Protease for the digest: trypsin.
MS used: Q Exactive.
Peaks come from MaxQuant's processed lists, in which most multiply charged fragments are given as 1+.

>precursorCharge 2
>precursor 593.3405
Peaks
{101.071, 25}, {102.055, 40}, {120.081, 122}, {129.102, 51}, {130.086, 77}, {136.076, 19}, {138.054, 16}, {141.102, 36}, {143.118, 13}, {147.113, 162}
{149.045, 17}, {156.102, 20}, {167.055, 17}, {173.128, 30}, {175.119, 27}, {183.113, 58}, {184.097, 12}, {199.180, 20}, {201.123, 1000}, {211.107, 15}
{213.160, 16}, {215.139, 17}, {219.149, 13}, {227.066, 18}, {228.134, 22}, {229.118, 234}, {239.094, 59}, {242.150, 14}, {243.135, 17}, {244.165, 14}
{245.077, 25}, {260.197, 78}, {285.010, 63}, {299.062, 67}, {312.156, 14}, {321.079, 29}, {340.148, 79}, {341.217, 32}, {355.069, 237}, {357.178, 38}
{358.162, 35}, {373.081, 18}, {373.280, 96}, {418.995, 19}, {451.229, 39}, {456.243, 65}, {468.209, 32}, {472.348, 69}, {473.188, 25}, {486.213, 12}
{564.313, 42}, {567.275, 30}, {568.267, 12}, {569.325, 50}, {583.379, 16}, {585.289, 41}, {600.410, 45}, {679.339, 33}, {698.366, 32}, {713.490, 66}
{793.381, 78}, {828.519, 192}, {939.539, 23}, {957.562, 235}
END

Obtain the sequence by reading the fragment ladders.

Precursor: m/z 593.3405; charge: 2+; neutral mass: 1184.666 Da.

y ladder, read from the C-terminal end, beginning with water plus a proton (19.018):
y1 147.113: +128.095 = K
y2 260.197: +113.084 = L/I
y3 373.280: +113.083 = L/I
y4 472.348: +99.068 = V
y5 600.410: +128.062 = Q
y6 713.490: +113.080 = L/I
y7 828.519: +115.029 = D
y8 957.562: +129.043 = E
Delta mass, final y ion to intact peptide (MH+): 228.11 = a gap that fits D + L/I, or E + V, or M + P (order open)

b series, N-terminal end first, starting from the mass of a proton (1.007):
b2 229.118: +228.111 = a gap that fits D + L/I, or E + V, or M + P (order open)
b3 358.162: +129.044 = E
b4 473.188: +115.026 = D

The steps fix (228.111 Da)EDLQVLLK, where a mass stands for residues that they leave open. Mass does not tell L from I, so L stands for either.

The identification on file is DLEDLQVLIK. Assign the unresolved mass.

228.111: DL, 228.111 by calculation
Calculated mass 1184.665 Da; observed 1184.666 Da.

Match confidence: 99%
Peak assignments: 101.071 = Imm-Q, 102.055 = Imm-E, 129.102 = y1-H2O, 130.086 = y1-NH3, 147.113 = y1, 201.123 = a2, 211.107 = b2-H2O, 213.160 = int VL, 215.139 = int LE-CO, 227.066 = int ED-H2O, 228.134 = int QV, 229.118 = b2, 242.150 = int LQ, 243.135 = int LE, 245.077 = int ED, 260.197 = y2, 340.148 = b3-H2O, 341.217 = int LQV, 357.178 = int DLQ, 358.162 = b3, 373.280 = y3, 456.243 = int DLQV, 472.348 = y4, 473.188 = b4, 583.379 = y5-NH3, 600.410 = y5, 713.490 = y6, 828.519 = y7, 957.562 = y8